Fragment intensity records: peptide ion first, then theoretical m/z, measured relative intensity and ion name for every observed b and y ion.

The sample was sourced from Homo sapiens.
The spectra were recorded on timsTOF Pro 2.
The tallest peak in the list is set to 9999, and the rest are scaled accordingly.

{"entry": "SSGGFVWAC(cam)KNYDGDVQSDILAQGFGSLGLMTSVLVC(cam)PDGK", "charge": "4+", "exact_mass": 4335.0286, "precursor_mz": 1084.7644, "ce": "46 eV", "mz_values": [319.161,416.214,436.183,576.245,675.313,688.849,721.330,788.397,788.907,817.418,872.375,887.466,974.498,1075.545,1075.553,1093.976,1150.518,1186.037,1206.586,1278.577,1352.111,1376.691,1509.190,1565.732], "intensity_values": [9794,8368,2585,7616,3606,2109,4829,6528,9999,3945,7821,5644,7074,5034,1428,6396,8842,6464,6327,4965,9931,5644,5781,6122], "ann": ["y_3","y_4","b_5","y_5","y_6","y_13^2","b_7","y_7","y_15^2","y_16^2","b_16^2","y_8","y_9","y_10","y_21^2","b_20^2","b_21^2","b_22^2","y_11","b_24^2","b_25^2","y_13","b_29^2","b_30^2"]}

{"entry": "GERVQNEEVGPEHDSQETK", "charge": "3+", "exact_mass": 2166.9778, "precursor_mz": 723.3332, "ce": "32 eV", "mz_values": [422.693,535.741,564.252,570.299,613.786,662.810,678.307,813.385,844.380,913.414,942.428,960.920,1011.443,1041.496,1098.517,1127.496,1226.565], "intensity_values": [7431,5844,3278,3662,9291,4973,4206,4809,3496,7538,6938,5302,2514,3059,9999,5629,1311], "ann": ["y_7^2","y_9^2","y_10^2","b_5","y_11^2","b_12^2","y_12^2","b_7","y_7","y_16^2","b_8","b_17^2","b_18^2","b_9","b_10","y_10","y_11"]}

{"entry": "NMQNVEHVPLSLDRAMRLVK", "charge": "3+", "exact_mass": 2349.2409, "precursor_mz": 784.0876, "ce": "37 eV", "mz_values": [437.276,488.192,587.261,699.916,749.450,817.980,853.362,882.501,932.035,952.431,989.057,996.499,1053.086,1102.575,1162.567], "intensity_values": [6147,7768,3444,5742,9999,8041,6147,6757,7363,3852,4797,6215,4797,3581,5405], "ann": ["y_7^2","b_4","b_5","y_12^2","y_13^2","y_14^2","b_7","y_15^2","y_16^2","b_8","y_17^2","b_17^2","y_18^2","b_19^2","b_10"]}

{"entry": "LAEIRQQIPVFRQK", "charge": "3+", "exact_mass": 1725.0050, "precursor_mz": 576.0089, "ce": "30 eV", "mz_values": [314.171,356.211,387.735,420.240,427.255,431.272,444.277,476.782,525.309,574.843,578.341,583.356,648.377,650.386,677.409,706.928,711.415,726.428,771.449,774.462,790.457,806.968,839.473,887.546,952.557,1015.605,1143.663], "intensity_values": [901,599,2438,3073,228,450,689,906,699,636,2030,329,397,313,1113,2342,1055,774,1691,9999,471,2077,3672,450,2178,334,281], "ann": ["b_3","b_6^2","y_6^2","b_7^2","b_4","y_3","y_7^2","b_8^2","b_9^2","b_10^2","y_4","b_5","b_11^2","y_10^2","y_5","y_11^2","b_6","b_12^2","y_12^2","y_6","b_13^2","y_13^2","b_7","y_7","b_8","y_8","y_9"]}

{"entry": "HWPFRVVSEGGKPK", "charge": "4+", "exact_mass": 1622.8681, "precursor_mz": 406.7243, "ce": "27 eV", "mz_values": [244.166,324.146,351.693,362.688,372.261,401.227,412.222,429.282,461.756,486.303,505.272,568.267,569.793,615.346,650.872,724.368,823.436,922.505,1252.622], "intensity_values": [5082,9711,5703,3264,4296,9999,3430,4462,4504,2644,7729,3801,4711,4255,3801,3347,3471,1488,3842], "ann": ["y_2","b_2","y_7^2","b_5^2","y_3","y_8^2","b_6^2","y_4","b_7^2","y_5","b_8^2","b_4","b_9^2","y_6","y_12^2","b_5","b_6","b_7","b_11"]}

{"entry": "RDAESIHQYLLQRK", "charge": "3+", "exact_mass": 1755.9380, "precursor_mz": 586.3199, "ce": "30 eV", "mz_values": [329.224,405.199,431.272,469.228,472.215,474.785,543.314,544.357,550.760,559.247,607.302,643.372,657.441,672.331,727.873,800.926,809.390,820.504,937.449,948.562,1085.621], "intensity_values": [7026,6718,3166,9999,2433,4941,4748,4941,4323,3320,5405,3281,2741,2741,4748,3049,3166,4055,2162,2470,1853], "ann": ["y_5^2","b_7^2","y_3","b_8^2","b_4","y_7^2","y_8^2","y_4","b_9^2","b_5","b_10^2","y_10^2","y_5","b_6","b_12^2","y_13^2","b_7","y_6","b_8","y_7","y_8"]}

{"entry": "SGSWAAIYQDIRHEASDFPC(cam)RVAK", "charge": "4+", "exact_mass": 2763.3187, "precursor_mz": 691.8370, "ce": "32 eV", "mz_values": [365.705,418.172,439.239,489.209,560.246,673.330,708.838,730.403,836.394,843.431,877.471,944.435,964.973,1046.505,1079.530,1103.047,1138.566,1150.567], "intensity_values": [9940,3156,6083,1053,6489,5439,9999,7485,4677,5732,3332,3215,4619,8827,7309,3684,6430,3391], "ann": ["y_6^2","b_4","y_7^2","b_5","b_6","b_7","y_12^2","y_6","b_8","y_14^2","y_7","b_17^2","y_16^2","y_17^2","y_9","y_18^2","y_19^2","y_10"]}

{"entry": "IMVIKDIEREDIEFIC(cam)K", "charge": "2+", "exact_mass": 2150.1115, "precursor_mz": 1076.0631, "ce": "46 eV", "mz_values": [307.143,420.228,567.296,696.339,813.490,942.533,1209.593,1451.720], "intensity_values": [9423,7499,9999,5190,2981,8940,7597,3942], "ann": ["y_2","y_3","y_4","y_5","b_7","b_8","y_9","y_11"]}

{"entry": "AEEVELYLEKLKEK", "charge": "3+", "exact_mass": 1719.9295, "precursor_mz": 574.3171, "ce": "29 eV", "mz_values": [276.155,404.250,558.241,582.355,646.877,659.350,696.411,760.932,774.472,825.453,834.388,887.556,1050.619], "intensity_values": [5546,4497,437,3711,5722,2314,9081,6679,3188,9999,2619,3056,4890], "ann": ["y_2","y_3","b_5","y_9^2","y_10^2","b_11^2","y_11^2","y_12^2","y_6","y_13^2","b_7","y_7","y_8"]}

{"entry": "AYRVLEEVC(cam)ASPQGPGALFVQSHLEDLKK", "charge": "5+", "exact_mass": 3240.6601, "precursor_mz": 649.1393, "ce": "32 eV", "mz_values": [235.108,388.292,431.227,490.277,503.319,596.295,603.361,632.361,688.337,732.404,764.430,792.941,841.467,861.446,869.978,882.504,934.007,960.515,982.534,1026.050,1061.568,1097.595,1196.663,1278.615], "intensity_values": [3625,4023,4541,4382,3903,2590,7289,1235,3745,3147,5537,1793,9999,5219,5419,3186,2988,3147,3069,4182,4104,2710,3027,2351], "ann": ["b_2","y_3","b_7^2","b_4","y_4","b_10^2","b_5","y_5","b_12^2","b_6","y_13^2","y_14^2","y_15^2","b_7","y_16^2","y_7","y_17^2","b_8","y_18^2","y_19^2","y_20^2","y_9","y_10","b_11"]}

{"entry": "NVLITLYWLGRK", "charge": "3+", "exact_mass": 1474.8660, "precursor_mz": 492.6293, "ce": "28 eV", "mz_values": [575.343,631.885,659.399,822.462,935.546,1036.594], "intensity_values": [9457,5961,5483,9999,3374,4819], "ann": ["y_9^2","y_10^2","y_5","y_6","y_7","y_8"]}